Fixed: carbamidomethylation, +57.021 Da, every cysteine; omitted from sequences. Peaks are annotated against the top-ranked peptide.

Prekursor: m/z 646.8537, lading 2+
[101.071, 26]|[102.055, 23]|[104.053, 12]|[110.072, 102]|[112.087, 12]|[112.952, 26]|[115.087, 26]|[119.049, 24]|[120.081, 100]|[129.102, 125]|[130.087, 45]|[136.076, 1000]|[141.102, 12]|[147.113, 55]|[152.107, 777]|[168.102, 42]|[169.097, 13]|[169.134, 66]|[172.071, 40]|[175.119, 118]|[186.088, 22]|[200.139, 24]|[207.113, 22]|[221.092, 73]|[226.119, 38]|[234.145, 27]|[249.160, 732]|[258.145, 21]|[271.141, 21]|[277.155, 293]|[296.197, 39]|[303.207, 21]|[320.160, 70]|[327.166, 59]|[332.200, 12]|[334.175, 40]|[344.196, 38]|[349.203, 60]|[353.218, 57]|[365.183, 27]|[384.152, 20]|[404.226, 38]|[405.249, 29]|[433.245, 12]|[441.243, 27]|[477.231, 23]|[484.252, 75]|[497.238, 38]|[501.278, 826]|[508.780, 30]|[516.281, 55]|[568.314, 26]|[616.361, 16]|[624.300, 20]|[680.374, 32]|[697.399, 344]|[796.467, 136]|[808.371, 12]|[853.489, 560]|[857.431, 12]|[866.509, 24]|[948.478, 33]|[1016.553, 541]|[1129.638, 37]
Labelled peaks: 112.09 = imm R-NH3, 136.08 = imm Y, 175.12 = y1, 221.09 = internal YG, 226.12 = internal PGA, 249.16 = a2, 277.16 = b2, 296.20 = internal VK(+68.03), 320.16 = internal YGV, 327.17 = internal PGAT, 334.18 = internal LYG, 349.20 = y6++, 353.22 = internal GVK(+68.03), 404.23 = y4, 433.25 = internal LYGV, 484.25 = y5-NH3, 497.24 = b4, 501.28 = y5, 508.78 = y9++, 516.28 = internal YGVK(+68.03), 680.37 = y6-NH3, 697.40 = y6, 796.47 = y7, 853.49 = y8, 1016.55 = y9, 1129.64 = y10
Peptide call: YLYGVK(+68.03)PGATR - 99%
Precursor mass error: +0.3 ppm; Intensity explained: 73%; Bonds covered: 8 of 10; Protein: RNA chaperone ProQ (proQ, Q8XCM4); Precursor neutral mass: 1291.693 Da

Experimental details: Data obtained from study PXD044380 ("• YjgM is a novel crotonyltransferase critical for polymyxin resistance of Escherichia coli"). In terms of species, the sample is from Escherichia coli. Whole-cell protein digested with trypsin; crotonyl-lysine peptides enriched with anti-crotonyl resin; nanoLC on a 15 cm C18 column with a 40 min gradient; NSI Q Exactive Plus MS/MS. Experimental condition: material: whole-cell protein; genotype: wild type; extract: crotonyl-lysine peptide enrichment. Protease: trypsin. The experiment used HCD for fragmentation.